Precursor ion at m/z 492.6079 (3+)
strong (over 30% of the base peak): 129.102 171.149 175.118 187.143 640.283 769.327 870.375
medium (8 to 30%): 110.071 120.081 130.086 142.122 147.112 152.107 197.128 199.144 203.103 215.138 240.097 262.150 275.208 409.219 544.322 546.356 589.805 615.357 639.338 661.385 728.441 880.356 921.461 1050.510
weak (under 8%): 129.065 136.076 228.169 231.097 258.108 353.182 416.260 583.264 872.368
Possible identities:
- VVVKEEMDASIKK | 0.99
Modified residues: none
Molecular formula: C64H114N16O21S
Calculated mass: 1474.8065 Da
Mass error: -3.1 ppm
Intensity explained: 39%
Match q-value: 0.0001
From protein: Spermatogenesis-associated serine-rich protein 2 (SPATS2, Q86XZ4)
Taxon: Homo sapiens
Precursor neutral mass: 1474.802 Da
Annotation: [(129.102, "y1-H2O"), (130.086, "y1-NH3"), (147.112, "y1"), (171.149, "a2"), (199.144, "b2"), (275.208, "y2"), (546.356, "y5"), (589.805, "y10²⁺"), (639.338, "y11²⁺"), (661.385, "y6"), (921.461, "y8"), (1050.510, "y9")]

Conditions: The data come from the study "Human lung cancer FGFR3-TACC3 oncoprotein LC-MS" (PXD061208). The analysed material came from Homo sapiens. Experimental condition: strain: A549; material: cell lysate immunoprecipitate; genotype: FGFR3 overexpression; extract: anti-FLAG immunoprecipitation. The peptides result from digestion with trypsin. Fragment spectra were generated by HCD and measured on Orbitrap Exploris 480.